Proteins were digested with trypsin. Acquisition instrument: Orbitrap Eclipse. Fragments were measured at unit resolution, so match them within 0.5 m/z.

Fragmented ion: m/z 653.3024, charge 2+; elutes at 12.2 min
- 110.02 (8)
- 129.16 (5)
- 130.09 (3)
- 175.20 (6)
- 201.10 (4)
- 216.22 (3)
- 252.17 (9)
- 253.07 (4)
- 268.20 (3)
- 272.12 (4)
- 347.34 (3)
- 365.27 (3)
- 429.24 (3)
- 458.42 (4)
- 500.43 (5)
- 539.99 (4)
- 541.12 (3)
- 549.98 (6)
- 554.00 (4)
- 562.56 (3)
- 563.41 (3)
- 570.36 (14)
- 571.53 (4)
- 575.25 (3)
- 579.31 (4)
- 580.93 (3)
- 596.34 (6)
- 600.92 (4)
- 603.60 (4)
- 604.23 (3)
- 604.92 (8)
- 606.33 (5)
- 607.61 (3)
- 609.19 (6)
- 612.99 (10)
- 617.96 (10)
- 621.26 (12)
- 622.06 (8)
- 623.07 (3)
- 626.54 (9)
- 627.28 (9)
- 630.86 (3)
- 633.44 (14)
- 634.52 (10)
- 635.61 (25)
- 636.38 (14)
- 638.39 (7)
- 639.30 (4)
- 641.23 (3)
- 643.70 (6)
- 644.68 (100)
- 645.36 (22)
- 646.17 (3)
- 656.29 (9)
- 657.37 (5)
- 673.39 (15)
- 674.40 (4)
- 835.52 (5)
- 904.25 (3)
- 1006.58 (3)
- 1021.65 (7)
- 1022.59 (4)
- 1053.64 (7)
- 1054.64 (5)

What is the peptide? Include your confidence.
QRGESDAC[Carbamidomethyl]LNR
Probability: 0.99
Not ruled out: none found

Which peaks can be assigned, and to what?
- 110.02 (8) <none>
- 129.16 (5) <none>
- 130.09 (3) <none>
- 175.20 (6) <y1>
- 201.10 (4) <none>
- 216.22 (3) <none>
- 252.17 (9) <none>
- 253.07 (4) <none>
- 268.20 (3) <b2-NH3>
- 272.12 (4) <none>
- 347.34 (3) <none>
- 365.27 (3) <none>
- 429.24 (3) <none>
- 458.42 (4) <none>
- 500.43 (5) <none>
- 539.99 (4) <none>
- 541.12 (3) <none>
- 549.98 (6) <none>
- 554.00 (4) <none>
- 562.56 (3) <y4>
- 563.41 (3) <none>
- 570.36 (14) <none>
- 571.53 (4) <none>
- 575.25 (3) <none>
- 579.31 (4) <none>
- 580.93 (3) <none>
- 596.34 (6) <none>
- 600.92 (4) <none>
- 603.60 (4) <none>
- 604.23 (3) <none>
- 604.92 (8) <none>
- 606.33 (5) <none>
- 607.61 (3) <none>
- 609.19 (6) <none>
- 612.99 (10) <none>
- 617.96 (10) <none>
- 621.26 (12) <none>
- 622.06 (8) <none>
- 623.07 (3) <none>
- 626.54 (9) <none>
- 627.28 (9) <none>
- 630.86 (3) <none>
- 633.44 (14) <y5>
- 634.52 (10) <none>
- 635.61 (25) <none>
- 636.38 (14) <none>
- 638.39 (7) <none>
- 639.30 (4) <none>
- 641.23 (3) <none>
- 643.70 (6) <none>
- 644.68 (100) <prec-H2O^2>
- 645.36 (22) <none>
- 646.17 (3) <none>
- 656.29 (9) <b6-NH3>
- 657.37 (5) <none>
- 673.39 (15) <b6>
- 674.40 (4) <b6+i>
- 835.52 (5) <y7>
- 904.25 (3) <none>
- 1006.58 (3) <none>
- 1021.65 (7) <y9>
- 1022.59 (4) <y9+i>
- 1053.64 (7) <none>
- 1054.64 (5) <none>

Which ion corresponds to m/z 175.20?
The signal at m/z 175.20 is annotated y1: the last residue (R), charge 1+.

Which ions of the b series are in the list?
b6.

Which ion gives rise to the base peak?
It is prec-H2O^2 at m/z 644.68: the whole peptide after loss of water.